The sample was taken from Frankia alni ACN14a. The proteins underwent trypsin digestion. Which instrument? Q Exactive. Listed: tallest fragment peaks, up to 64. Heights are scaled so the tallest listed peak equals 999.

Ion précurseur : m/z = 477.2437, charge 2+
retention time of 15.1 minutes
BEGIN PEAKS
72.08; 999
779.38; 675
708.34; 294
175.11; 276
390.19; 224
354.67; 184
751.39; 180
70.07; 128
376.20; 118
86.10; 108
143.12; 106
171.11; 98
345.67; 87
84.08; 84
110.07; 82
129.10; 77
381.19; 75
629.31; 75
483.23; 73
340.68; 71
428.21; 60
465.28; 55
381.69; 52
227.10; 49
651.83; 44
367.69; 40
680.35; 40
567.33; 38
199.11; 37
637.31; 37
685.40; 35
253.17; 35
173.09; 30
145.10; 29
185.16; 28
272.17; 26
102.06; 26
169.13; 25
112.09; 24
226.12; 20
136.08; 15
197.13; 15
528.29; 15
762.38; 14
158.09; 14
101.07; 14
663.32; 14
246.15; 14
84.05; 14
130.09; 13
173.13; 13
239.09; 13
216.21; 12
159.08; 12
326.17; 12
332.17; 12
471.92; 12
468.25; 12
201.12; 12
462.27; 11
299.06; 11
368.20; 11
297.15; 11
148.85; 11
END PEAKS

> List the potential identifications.
1. GGPRDPGAAVG (very strong, 98%)

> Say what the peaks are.
72.08 is V immonium, 779.38 is b9+, 708.34 is b8+, 175.11 is y2+, 390.19 is b9++, 354.67 is b8++, 751.39 is a9+, 70.07 is P immonium, 143.12 is internal AV-CO, 171.11 is internal AV, 345.67 is b8-H2O++, 381.19 is b9-H2O++, 483.23 is b5+, 680.35 is a8+, 637.31 is b7+, 112.09 is R-NH3 immonium, 226.12 is internal PGA, 368.20 is b4+, 297.15 is internal PGAA

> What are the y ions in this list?
y2.